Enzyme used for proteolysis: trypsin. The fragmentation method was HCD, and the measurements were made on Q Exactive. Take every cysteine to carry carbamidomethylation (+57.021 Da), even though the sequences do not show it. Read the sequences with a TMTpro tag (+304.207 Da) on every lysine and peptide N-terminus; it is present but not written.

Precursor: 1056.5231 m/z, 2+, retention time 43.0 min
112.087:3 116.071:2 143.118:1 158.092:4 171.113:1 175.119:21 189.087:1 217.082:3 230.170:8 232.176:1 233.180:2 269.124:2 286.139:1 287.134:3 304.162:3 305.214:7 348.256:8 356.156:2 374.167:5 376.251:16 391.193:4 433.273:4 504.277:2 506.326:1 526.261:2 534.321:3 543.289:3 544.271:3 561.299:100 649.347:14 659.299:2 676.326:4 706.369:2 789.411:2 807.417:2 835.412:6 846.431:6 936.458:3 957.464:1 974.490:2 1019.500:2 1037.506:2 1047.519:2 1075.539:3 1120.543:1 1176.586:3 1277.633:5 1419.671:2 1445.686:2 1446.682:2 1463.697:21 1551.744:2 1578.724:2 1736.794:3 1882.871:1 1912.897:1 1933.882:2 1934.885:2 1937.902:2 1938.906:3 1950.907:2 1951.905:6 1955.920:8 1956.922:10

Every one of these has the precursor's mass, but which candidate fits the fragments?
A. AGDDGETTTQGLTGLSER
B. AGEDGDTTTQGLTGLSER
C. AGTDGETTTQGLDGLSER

C
Looking at matched b and y ions, we get 10 for A, 10 for B and 24 for C.

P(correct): 0.99
What each peak is: 112.09 imm(R-NH3), 143.12 internal-GL-CO, 158.09 y1-NH3+, 171.11 internal-GL, 175.12 y1+, 189.09 internal-TD-CO, 217.08 internal-TD, 286.14 internal-GLD, 287.13 y2-NH3+, 304.16 y2+, 305.21 whole tag, 348.26 a1+, 374.17 y3-NH3+, 376.25 b1+, 391.19 y3+, 433.27 b2+, 504.28 y4+, 506.33 a3+, 534.32 b3+, 543.29 y5-H2O+, 544.27 y5-NH3+, 561.30 y5+, 649.35 b4+, 659.30 y6-NH3+, 676.33 y6+, 706.37 b5+, 789.41 y7+, 807.42 a6+, 835.41 b6+, 846.43 y8+, 936.46 b7+, 957.46 y9-NH3+, 974.49 y9+, 1019.50 b8-H2O+, 1037.51 b8+, 1047.52 precursor-H2O++, 1075.54 y10+, 1120.54 b9-H2O+, 1176.59 y11+, 1277.63 y12+, 1445.69 y14-H2O+, 1446.68 y14-NH3+, 1463.70 y14+, 1551.74 b13+, 1578.72 y15+, 1736.79 y17+